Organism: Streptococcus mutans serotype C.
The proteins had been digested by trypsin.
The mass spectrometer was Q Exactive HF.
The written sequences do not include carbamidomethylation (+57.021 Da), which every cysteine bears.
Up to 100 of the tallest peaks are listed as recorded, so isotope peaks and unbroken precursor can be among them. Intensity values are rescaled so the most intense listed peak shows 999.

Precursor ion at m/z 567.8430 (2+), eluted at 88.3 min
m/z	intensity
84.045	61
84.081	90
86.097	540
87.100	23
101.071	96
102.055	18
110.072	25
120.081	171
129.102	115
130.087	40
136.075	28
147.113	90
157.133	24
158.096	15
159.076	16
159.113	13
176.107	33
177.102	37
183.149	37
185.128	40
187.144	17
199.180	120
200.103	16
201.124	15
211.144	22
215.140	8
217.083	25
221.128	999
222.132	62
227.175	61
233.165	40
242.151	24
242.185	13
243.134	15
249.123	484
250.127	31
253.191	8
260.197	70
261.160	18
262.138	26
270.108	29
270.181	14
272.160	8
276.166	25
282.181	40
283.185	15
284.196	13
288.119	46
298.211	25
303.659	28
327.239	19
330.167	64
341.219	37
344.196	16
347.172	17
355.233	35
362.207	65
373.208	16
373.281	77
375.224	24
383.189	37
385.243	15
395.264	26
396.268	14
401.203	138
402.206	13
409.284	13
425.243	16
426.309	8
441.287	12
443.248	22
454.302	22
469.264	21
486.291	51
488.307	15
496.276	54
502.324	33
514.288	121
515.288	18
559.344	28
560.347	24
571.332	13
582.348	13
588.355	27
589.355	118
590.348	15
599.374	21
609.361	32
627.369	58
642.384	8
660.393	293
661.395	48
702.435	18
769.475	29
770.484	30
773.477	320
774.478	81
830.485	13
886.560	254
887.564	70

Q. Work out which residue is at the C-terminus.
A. K, lysine.

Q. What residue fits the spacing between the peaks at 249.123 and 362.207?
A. They sit 113.084 apart, and that matches leucine or isoleucine (L/I) (residue mass 113.084).

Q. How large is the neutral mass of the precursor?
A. Multiplying (m/z − 1.00728) by 2 gives a neutral mass of 1133.671 Da.

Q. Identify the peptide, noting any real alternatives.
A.
#1 TFIIASELLK: 99%

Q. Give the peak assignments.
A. 84.045 [imm E-H2O], 84.081 [imm K-NH3], 86.097 [imm L/I], 87.100 [imm L/I 13C], 102.055 [imm E], 120.081 [imm F], 129.102 [y1-H2O], 130.087 [y1-NH3], 147.113 [y1], 157.133 [int IA-CO], 159.076 [int AS], 185.128 [int IA], 199.180 [int II-CO], 215.140 [int EL-CO], 217.083 [int SE], 221.128 [a2], 222.132 [a2 13C], 227.175 [int II], 233.165 [int FI-CO], 242.185 [y2-H2O], 243.134 [int EL], 249.123 [b2], 250.127 [b2 13C], 260.197 [y2], 261.160 [int FI], 270.108 [int ASE-H2O], 272.160 [int IAS], 288.119 [int ASE], 298.211 [int IIA], 330.167 [int SEL], 344.196 [b3-H2O], 362.207 [b3], 373.281 [y3], 385.243 [int IIAS], 401.203 [int IASE], 402.206 [int IASE 13C], 443.248 [int SELL], 502.324 [y4], 589.355 [y5], 642.384 [y6-H2O], 660.393 [y6], 661.395 [y6 13C], 773.477 [y7], 774.478 [y7 13C], 886.560 [y8], 887.564 [y8 13C]